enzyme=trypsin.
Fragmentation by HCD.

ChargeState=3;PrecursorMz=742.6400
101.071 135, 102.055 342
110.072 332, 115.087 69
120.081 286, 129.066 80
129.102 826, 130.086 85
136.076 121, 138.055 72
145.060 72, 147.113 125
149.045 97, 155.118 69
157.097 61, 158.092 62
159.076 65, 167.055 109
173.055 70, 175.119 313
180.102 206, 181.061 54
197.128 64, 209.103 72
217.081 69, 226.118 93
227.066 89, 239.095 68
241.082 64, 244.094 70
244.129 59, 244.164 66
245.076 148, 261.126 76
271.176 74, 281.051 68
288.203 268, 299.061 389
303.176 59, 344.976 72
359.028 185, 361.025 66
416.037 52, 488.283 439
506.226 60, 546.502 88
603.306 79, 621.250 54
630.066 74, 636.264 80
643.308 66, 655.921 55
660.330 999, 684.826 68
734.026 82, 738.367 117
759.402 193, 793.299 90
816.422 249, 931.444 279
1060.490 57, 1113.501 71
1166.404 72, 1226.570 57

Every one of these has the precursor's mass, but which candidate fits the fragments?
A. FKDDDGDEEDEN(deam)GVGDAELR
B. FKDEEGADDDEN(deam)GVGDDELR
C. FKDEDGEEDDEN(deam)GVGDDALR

Result: A, FKDDDGDEEDEN(deam)GVGDAELR. Matching the b and y ions to the spectrum gives 13 for A, 2 for B and 2 for C.

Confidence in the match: 98%
Peak identities:
| m/z | ion |
|---|---|
| 660.330 | y6 |
| 488.283 | y4 |
| 102.055 | E immonium |
| 175.119 | y1 |
| 120.081 | F immonium |
| 931.444 | y9 |
| 288.203 | y2 |
| 816.422 | y8 |
| 759.402 | y7 |
| 793.299 | b7 |
| 603.306 | y5 |
| 271.176 | y2-NH3 |
| 1166.404 | b10 |
| 244.094 | internal GDA |
| 643.308 | y6-NH3 |
| 158.092 | y1-NH3 |
| 506.226 | b4 |
| 1060.490 | y10 |
| 621.250 | b5 |